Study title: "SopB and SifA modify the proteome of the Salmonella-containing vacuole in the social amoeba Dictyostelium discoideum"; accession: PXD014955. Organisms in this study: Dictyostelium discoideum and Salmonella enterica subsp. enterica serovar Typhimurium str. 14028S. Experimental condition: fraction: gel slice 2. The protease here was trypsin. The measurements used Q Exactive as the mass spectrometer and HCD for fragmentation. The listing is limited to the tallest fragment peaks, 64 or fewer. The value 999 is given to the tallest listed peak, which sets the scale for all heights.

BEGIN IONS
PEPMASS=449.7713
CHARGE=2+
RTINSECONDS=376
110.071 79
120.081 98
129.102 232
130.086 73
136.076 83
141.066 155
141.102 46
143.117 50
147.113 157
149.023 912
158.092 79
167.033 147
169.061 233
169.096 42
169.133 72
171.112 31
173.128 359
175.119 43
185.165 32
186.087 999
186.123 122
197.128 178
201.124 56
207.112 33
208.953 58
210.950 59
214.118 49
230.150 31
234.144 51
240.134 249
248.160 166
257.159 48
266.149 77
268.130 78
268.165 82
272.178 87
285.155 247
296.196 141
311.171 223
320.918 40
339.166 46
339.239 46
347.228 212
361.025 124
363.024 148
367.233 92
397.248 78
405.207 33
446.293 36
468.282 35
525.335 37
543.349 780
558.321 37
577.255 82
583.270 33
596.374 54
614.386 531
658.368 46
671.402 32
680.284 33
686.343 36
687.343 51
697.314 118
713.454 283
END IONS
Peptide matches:
  ANVAPVVTK: 0.99
Elemental formula: C40H71N11O12
Calculated monoisotopic mass: 897.5284 Da
Error: -0.4 ppm
Bond coverage: 7 of 8
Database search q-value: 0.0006
Residues the ladder does not order: A1-N2
Fragment assignments: 147.113: y1, 248.160: y2, 347.228: y3, 446.293: y4, 543.349: y5, 272.178: y5++, 614.386: y6, 713.454: y7, 186.087: b2, 285.155: b3, 129.102: y1-H2O, 130.086: y1-NH3, 230.150: y2-H2O, 525.335: y5-H2O, 596.374: y6-H2O, 169.061: b2-NH3, 268.130: b3-NH3, 339.166: b4-NH3, 158.092: a2, 257.159: a3, 141.102: internal AP-CO, 143.117: internal VA-CO, 169.096: internal AP, 169.133: internal PV-CO, 171.112: internal VA, 173.128: internal VT-CO, 186.123: internal NV-CO, 197.128: internal PV, 201.124: internal VT, 214.118: internal NV, 268.165: internal VAP, 296.196: internal PVV, 367.233: internal VAPV